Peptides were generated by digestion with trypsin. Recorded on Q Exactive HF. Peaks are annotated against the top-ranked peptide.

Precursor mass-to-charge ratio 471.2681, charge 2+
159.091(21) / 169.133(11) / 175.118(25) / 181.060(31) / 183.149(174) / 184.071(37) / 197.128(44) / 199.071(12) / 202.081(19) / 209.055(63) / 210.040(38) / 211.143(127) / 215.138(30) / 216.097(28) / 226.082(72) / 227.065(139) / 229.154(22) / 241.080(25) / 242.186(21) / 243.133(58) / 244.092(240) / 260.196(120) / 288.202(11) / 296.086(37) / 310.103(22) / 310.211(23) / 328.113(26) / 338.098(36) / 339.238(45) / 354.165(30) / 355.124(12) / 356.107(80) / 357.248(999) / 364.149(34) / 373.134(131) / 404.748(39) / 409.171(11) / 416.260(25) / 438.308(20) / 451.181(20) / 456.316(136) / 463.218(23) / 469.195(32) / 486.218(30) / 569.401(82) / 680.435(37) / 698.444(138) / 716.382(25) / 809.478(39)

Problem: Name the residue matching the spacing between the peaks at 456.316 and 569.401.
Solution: The peaks are 113.085 apart, matching leucine or isoleucine (L/I) with residue mass 113.084.

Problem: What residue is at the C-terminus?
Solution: Lysine (K).

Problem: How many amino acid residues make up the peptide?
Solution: It contains 8 residues.

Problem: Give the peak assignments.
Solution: int VP-CO at 169.13; int PL-CO at 183.15; int VP at 197.13; int PL at 211.14; int EL-CO at 215.14; a2 at 216.10; b2-H2O at 226.08; b2-NH3 at 227.07; y2-H2O at 242.19; int EL at 243.13; b2 at 244.09; y2 at 260.20; int LVP at 310.21; y3-H2O at 339.24; b3-H2O at 355.12; b3-NH3 at 356.11; y3 at 357.25; b3 at 373.13; y4-H2O at 438.31; y4 at 456.32; b4-NH3 at 469.20; b4 at 486.22; y5 at 569.40; y6-H2O at 680.44; y6 at 698.44

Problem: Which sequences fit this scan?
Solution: QDELVPLK
Confidence: 0.99